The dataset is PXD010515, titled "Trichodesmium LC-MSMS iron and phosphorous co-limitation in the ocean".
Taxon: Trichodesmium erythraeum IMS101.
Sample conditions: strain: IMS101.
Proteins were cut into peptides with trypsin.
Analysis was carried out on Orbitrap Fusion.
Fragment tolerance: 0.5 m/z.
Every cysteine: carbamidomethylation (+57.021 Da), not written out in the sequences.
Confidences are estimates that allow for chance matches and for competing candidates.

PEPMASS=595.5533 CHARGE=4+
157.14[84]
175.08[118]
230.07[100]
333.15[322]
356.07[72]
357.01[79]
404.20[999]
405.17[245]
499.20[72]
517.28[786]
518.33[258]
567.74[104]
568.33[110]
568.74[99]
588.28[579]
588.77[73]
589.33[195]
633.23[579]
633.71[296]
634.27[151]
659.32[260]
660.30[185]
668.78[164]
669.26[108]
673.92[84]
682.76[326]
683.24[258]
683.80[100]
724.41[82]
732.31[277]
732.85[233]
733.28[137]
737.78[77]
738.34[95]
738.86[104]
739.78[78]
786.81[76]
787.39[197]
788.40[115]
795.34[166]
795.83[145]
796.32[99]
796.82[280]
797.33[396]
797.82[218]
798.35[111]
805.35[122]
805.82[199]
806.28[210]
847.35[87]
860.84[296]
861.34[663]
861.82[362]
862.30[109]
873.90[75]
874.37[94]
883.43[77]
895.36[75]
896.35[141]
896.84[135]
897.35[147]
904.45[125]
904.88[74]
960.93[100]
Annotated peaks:
| m/z | ion |
|---|---|
| 175.08 | y1 |
| 333.15 | y3 |
| 404.20 | y4 |
| 405.17 | y4 isotope |
| 517.28 | y5 |
| 518.33 | y5 isotope |
| 588.28 | y6 |
| 633.23 | b11^2 |
| 659.32 | y7 |
| 673.92 | b12-H2O^2 |
| 682.76 | b12^2 |
| 732.31 | b13^2 |
| 787.39 | y8 |
| 788.40 | y8 isotope |
| 797.33 | b14^2 |
| 861.34 | b15^2 |
| 896.35 | b16^2 |
| 904.45 | y17^2 |
| 960.93 | y18^2 |
First choice: MDNVIGLEIIEVVEQAAIASAR with a calcium ion in place of two protons (+37.947 Da) (unlocalised)
Est. probability: 40%
Close rivals: other (confidence 60%)